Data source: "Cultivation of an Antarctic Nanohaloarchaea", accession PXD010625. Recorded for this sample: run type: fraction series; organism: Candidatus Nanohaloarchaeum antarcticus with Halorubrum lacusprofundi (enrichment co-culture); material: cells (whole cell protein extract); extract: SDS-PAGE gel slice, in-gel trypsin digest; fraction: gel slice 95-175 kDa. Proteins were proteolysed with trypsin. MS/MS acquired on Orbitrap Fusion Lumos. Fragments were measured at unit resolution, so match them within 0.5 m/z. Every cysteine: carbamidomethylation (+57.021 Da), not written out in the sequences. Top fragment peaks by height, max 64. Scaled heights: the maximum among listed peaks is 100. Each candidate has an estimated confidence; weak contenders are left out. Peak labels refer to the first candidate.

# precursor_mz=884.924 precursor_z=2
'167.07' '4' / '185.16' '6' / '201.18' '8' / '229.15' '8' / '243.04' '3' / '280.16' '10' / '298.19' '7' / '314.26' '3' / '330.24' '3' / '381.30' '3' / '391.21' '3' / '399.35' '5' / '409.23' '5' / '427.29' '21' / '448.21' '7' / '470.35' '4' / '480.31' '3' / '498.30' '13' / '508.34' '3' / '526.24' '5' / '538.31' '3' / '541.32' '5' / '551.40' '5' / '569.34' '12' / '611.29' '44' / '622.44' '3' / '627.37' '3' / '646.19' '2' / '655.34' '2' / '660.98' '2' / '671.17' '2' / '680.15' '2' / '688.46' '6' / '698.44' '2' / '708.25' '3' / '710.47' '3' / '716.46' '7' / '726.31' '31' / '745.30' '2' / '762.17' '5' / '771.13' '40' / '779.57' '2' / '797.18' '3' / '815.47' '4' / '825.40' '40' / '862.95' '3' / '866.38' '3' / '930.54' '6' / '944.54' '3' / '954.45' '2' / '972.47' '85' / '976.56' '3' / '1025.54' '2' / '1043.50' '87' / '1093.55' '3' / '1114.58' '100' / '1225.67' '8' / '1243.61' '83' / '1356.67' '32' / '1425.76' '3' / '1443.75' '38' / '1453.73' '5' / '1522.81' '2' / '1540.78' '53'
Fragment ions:
- 391.21: y3
- 448.21: y4
- 611.29: y5
- 726.31: y6
- 825.40: y7
- 972.47: y8
- 1043.50: y9
- 1114.58: y10
- 1243.61: y11
- 622.44: y11^2
- 1356.67: y12
- 1443.75: y13
- 1540.78: y14
- 771.13: y14^2
- 229.15: b2
- 526.24: b5
- 655.34: b6
- 944.54: b9
- 954.45: y8-H2O
- 1225.67: y11-H2O
- 1425.76: y13-H2O
- 1522.81: y14-H2O
- 508.34: b5-H2O
- 201.18: a2
- 298.19: a3
- 498.30: a5
- 627.37: a6
- 698.44: a7
Possible identities:
  VEPSLEAAFVDYGSER | 99%
PTMs: none
Elemental formula: C78H117N19O28
Calculated monoisotopic mass: 1767.8315 Da
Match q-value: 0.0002
Order not shown by the fragments: V1-E2, S14-R16